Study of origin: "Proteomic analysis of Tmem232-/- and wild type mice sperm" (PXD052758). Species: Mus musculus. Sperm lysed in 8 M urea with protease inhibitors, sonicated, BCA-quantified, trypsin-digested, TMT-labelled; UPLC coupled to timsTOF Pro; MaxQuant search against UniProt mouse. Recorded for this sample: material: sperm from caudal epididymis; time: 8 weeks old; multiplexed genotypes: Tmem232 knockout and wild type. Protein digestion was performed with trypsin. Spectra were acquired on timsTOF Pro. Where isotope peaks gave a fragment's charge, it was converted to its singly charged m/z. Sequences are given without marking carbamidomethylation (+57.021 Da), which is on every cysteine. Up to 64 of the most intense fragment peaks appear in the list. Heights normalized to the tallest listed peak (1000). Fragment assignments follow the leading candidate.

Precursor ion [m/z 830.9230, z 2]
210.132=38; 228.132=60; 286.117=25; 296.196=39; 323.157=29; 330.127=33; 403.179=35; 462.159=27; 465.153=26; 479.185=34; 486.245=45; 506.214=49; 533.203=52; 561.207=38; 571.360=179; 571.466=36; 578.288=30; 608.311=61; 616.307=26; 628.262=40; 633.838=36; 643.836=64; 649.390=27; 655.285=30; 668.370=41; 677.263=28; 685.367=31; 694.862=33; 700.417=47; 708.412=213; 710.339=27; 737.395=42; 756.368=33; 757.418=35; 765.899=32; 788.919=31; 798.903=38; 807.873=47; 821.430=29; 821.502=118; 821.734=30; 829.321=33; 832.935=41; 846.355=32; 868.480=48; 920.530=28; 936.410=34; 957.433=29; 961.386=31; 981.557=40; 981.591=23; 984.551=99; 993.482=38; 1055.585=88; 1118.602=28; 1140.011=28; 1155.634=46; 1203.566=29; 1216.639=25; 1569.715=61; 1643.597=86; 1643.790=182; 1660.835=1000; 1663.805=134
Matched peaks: y5 at 571.36; y6 at 708.41; y7 at 821.50; y8 at 984.55; y9 at 1055.59; y10^2+ at 608.31; y11^2+ at 643.84; b6 at 677.26; y12-H2O^2+ at 685.37
Leading candidate: WSTACAYLHPVLSR, probability 99%
Modified residues: only the fixed ones | Monoisotopic mass: 1659.8191 Da | Precursor mass error: +7.4 ppm | Bonds covered: 7 of 13 | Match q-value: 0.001 | Source protein: Choline dehydrogenase, mitochondrial (Chdh, Q8BJ64) | Protein's organism: Mus musculus | Order not fixed by the main ion series: W1-T3, P10-R14